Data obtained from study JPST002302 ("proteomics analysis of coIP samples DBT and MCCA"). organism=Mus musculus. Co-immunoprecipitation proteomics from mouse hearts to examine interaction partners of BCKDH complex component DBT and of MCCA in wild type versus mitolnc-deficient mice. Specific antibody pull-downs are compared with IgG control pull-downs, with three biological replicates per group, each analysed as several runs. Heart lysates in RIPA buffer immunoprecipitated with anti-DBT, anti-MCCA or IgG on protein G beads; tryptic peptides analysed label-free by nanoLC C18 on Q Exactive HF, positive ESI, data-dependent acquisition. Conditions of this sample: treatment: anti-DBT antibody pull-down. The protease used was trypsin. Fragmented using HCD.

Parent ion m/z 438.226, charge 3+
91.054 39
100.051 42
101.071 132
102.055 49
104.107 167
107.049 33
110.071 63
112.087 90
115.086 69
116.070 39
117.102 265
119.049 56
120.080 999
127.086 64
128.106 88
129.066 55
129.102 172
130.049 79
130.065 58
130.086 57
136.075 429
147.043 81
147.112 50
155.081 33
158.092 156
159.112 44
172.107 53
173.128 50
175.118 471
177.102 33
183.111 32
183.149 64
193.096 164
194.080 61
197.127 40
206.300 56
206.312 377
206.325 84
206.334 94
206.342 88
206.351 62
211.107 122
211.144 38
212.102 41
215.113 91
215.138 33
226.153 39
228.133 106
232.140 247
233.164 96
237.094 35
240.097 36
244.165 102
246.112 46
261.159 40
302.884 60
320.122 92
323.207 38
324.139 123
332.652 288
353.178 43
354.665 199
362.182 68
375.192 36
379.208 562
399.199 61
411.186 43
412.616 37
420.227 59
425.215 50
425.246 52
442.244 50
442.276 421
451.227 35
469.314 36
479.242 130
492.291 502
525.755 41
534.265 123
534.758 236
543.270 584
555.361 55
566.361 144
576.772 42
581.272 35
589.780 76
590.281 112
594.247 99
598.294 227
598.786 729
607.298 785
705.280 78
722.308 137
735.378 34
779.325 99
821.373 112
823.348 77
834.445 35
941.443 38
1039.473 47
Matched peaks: none
Best hit: no confident match